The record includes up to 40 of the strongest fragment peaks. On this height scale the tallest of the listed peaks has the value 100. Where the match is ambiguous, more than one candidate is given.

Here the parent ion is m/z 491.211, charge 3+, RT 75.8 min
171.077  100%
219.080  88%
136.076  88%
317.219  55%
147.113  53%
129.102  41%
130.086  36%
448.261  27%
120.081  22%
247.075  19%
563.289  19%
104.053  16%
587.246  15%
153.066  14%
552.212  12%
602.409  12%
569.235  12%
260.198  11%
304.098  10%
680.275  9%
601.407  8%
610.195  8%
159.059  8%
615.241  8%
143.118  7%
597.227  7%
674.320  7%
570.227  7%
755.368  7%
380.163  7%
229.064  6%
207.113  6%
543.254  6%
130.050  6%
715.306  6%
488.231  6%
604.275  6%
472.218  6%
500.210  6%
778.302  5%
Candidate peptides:
1) DMYSFLQDMGLK and an aluminium ion in place of three protons (+23.958 Da), position not fixed by the fragments (confidence 90%)
Observed mass: 1470.611 Da
Labelled peaks: {"a2": 219.080, "immonium Y": 136.076, "y3": 317.219, "y1": 147.113, "y1-18": 129.102, "y1-17": 130.086, "y4": 448.261, "immonium F": 120.081, "b2": 247.075, "immonium M": 104.053, "y5": 587.246, "y5-18": 569.235, "y2": 260.198, "b2-18": 229.064, "y6": 715.306, "y8^2": 488.231, "y10-18^2": 604.275}

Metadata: organism=Zalophus californianus. Recorded for this sample: material: plasma, undepleted. The peptides result from digestion with trypsin. The experiment used Orbitrap Fusion Lumos as its mass spectrometer.